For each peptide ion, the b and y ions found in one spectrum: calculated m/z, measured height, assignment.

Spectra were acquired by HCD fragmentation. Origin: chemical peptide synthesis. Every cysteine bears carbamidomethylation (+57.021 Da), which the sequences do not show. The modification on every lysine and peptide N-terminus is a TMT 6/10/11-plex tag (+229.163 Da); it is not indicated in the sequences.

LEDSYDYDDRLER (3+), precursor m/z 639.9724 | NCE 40
175.1190 <719> "y1", 287.1770 <549> "y4^2+", 304.1616 <100> "y2"
343.2543 <210> "b1", 344.6905 <999> "y5^2+", 402.2039 <50> "y6^2+"
417.2456 <270> "y3", 472.2969 <190> "b2", 483.7356 <509> "y7^2+"
541.2491 <20> "y8^2+", 573.3467 <70> "y4", 587.3238 <729> "b3"
622.7808 <30> "y9^2+", 666.2968 <230> "y10^2+", 674.3558 <450> "b4"
688.3737 <40> "y5", 723.8102 <40> "y11^2+", 751.3359 <50> "b10^2+"
788.3315 <40> "y12^2+", 803.4006 <10> "y6", 837.4192 <80> "b5"
872.3992 <60> "b12^2+", 952.4461 <420> "b6", 966.4639 <20> "y7"
1115.5094 <20> "b7", 1230.5364 <80> "b8", 1345.5634 <30> "b9"

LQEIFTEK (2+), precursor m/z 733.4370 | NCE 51
343.2543 <999> "b1", 376.2757 <300> "y1", 471.3128 <889> "b2"
505.3183 <120> "y2", 600.3555 <809> "b3", 606.3660 <110> "y3"
713.4395 <130> "b4", 753.4344 <70> "y4", 860.5079 <30> "b5"
866.5185 <10> "y5"

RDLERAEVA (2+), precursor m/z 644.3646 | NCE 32
189.1234 <70> "y2", 386.2713 <260> "b1", 450.2667 <310> "b5^2+"
485.7852 <70> "b6^2+", 501.2982 <350> "b2", 545.3042 <230> "y5"
550.3065 <999> "b7^2+", 599.8407 <529> "b8^2+", 743.4249 <180> "b4"
787.4308 <420> "y7", 902.4578 <390> "y8"